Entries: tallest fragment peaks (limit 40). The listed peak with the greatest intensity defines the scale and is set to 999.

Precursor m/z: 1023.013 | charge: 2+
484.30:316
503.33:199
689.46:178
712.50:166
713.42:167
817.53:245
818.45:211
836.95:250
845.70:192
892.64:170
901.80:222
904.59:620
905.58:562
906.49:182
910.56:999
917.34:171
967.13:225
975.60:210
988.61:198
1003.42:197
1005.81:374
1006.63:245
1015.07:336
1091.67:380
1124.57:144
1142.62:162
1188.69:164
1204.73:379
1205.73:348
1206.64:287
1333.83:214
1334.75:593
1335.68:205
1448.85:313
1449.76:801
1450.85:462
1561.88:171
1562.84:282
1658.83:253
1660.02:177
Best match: ILEQIDENWSKE(cam)DLQK - uncertain, 55% / ILEQIDENWSKED(cam)LQK - outside chance, 10%
The doubt is over which residue is modified.
Fragment annotation (best match):
484.30 → b4
503.33 → y4
689.46 → y5
712.50 → b6
817.53 → y6
845.70 → y13 2+
904.59 → y7
1124.57 → b9-NH3
1204.73 → y9
1205.73 → y9 M+1
1333.83 → y10
1448.85 → y11
1561.88 → y12

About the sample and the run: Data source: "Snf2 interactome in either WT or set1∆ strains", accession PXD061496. Sample from Saccharomyces cerevisiae. Experimental condition: material: Snf2-GFP affinity purification; extract: GFP nanobody pull-down, in-gel trypsin digest. Proteolysis: trypsin. Analysis was carried out on Orbitrap Fusion. Fragment tolerance: 0.5 m/z.